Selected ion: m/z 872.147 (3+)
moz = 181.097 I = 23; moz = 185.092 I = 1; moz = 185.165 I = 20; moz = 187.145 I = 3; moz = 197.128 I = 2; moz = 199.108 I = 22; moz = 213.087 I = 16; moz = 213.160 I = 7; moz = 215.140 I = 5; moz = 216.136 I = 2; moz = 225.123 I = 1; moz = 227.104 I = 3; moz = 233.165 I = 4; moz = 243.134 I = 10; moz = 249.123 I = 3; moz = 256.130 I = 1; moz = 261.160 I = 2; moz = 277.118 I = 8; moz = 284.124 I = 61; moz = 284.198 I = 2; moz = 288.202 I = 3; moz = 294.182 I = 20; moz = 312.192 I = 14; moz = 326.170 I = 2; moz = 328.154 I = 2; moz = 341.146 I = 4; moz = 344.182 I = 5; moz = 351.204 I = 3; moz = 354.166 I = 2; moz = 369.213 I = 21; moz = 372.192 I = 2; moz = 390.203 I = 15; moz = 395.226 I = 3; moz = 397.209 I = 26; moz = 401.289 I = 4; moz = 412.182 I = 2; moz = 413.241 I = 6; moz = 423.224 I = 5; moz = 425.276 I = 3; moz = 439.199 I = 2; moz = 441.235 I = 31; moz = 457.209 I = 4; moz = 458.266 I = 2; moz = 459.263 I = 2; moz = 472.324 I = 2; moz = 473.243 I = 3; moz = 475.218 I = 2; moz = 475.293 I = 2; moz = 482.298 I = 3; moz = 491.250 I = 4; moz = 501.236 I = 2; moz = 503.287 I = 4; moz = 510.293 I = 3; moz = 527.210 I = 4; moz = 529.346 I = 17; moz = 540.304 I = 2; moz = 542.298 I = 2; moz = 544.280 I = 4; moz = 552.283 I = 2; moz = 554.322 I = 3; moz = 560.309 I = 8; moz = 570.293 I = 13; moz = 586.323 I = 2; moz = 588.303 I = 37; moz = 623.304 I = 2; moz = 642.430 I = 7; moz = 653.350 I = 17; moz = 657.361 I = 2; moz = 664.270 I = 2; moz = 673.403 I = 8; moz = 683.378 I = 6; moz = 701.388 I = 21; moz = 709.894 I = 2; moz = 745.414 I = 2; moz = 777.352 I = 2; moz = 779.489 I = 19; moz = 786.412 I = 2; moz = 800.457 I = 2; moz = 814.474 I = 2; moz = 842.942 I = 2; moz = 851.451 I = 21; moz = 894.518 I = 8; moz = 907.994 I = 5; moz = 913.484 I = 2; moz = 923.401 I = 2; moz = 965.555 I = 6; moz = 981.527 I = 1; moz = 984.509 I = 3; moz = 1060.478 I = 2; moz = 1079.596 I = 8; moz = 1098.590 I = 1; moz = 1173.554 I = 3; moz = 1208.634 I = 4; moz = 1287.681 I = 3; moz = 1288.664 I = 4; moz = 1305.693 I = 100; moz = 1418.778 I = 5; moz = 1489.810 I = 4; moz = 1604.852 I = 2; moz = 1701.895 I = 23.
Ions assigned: 181.097 int PT-H2O, 185.092 int PD-CO, 185.165 a2+, 187.145 int TL-CO, 197.128 int VP, 199.108 int PT, 213.087 int PD, 213.160 b2+, 215.140 int TL, 225.123 int LE-H2O, 227.104 int PE, 233.165 int FI-CO, 243.134 int LE, 249.123 int EF-CO, 261.160 int FI, 277.118 int EF, 284.124 int PDA, 288.202 y2+, 294.182 int PTL-H2O, 312.192 int PTL, 326.170 int IPD, 341.146 int PEN, 344.182 int TLE, 372.192 int LEF-H2O, 390.203 int LEF, 397.209 int IPDA, 401.289 y3+, 412.182 int PENA, 441.235 int PTLE, 472.324 y4+, 473.243 int FIPD, 491.250 int TLEF, 503.287 int LEFI, 527.210 int PENAD, 529.346 y5+, 540.304 y10++, 588.303 int PTLEF, 623.304 int PDALPE, 642.430 y6+, 653.350 y12++, 664.270 int PENADH, 701.388 int PTLEFI, 709.894 y13++, 745.414 y14++, 779.489 y7+, 800.457 b7+, 842.942 y16-NH3++, 851.451 y16++, 894.518 y8+, 907.994 y17++, 965.555 y9+, 981.527 y18++, 1079.596 y10+, 1208.634 y11+, 1287.681 y12-H2O+, 1288.664 y12-NH3+, 1305.693 y12+, 1418.778 y13+, 1489.810 y14+, 1604.852 y15+, 1701.895 y16+
Proposed peptide: LVPTLEFIPDALPENADHIGALLR [0.99]
Formula: C120H192N30O35
Calculated mass: 2613.4166 Da
Share of listed intensity explained: 82%
Backbone bonds with an ion: 18 of 23
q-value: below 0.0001
Precursor neutral mass: 2613.419 Da
Order not shown by the fragments: L1-V2, P3-E6, L23-R24

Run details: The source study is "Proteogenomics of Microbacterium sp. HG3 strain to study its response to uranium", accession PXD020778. The sample analysed here came from Microbacterium sp. Conditions of this sample: strain: HG3. The proteins underwent trypsin digestion. Instrument for these spectra: Q Exactive HF.